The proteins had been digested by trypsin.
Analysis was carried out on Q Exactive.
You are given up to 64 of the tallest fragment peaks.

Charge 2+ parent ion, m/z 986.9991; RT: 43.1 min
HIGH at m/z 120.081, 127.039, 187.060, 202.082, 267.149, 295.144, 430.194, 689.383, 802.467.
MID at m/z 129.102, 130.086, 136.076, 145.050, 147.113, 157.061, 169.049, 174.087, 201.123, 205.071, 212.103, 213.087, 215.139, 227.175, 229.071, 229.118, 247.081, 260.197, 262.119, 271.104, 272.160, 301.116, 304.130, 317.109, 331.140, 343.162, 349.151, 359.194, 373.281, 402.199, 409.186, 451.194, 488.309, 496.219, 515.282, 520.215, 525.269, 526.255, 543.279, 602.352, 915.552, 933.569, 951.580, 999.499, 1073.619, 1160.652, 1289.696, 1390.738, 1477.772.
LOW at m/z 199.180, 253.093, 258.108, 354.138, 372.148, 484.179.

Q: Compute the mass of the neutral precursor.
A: Mass (neutral) 1971.984 Da, computed as (m/z − 1.00728) × 2.

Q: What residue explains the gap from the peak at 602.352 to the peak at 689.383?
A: Delta = 87.031; match: serine (S) (residue mass 87.032).

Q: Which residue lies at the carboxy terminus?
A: K, lysine.

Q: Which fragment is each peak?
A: 147.113: y1, 260.197: y2, 373.281: y3, 488.309: y4, 602.352: y5, 689.383: y6, 802.467: y7, 915.552: y8, 1073.619: y10, 1160.652: y11, 1289.696: y12, 1390.738: y13, 1477.772: y14, 295.144: b2, 409.186: b3, 496.219: b4, 129.102: y1-H2O, 130.086: y1-NH3, 267.149: a2, 174.087: int NS-CO, 199.180: int II-CO, 201.123: int IS, 202.082: int NS, 227.175: int II, 229.118: int DI, 262.119: int FN, 272.160: int SAI, 317.109: int SND, 331.140: int FNS-H2O, 343.162: int NDI, 349.151: int FNS, 359.194: int SSAI, 430.194: int ISND, 120.081: immonium F

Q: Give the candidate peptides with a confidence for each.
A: FFNSSTESSAIISNDILK - 99%

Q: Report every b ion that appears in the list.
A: b2, b3 and b4.

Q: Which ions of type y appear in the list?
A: y1, y2, y3, y4, y5, y6, y7, y8, y10, y11, y12, y13 and y14.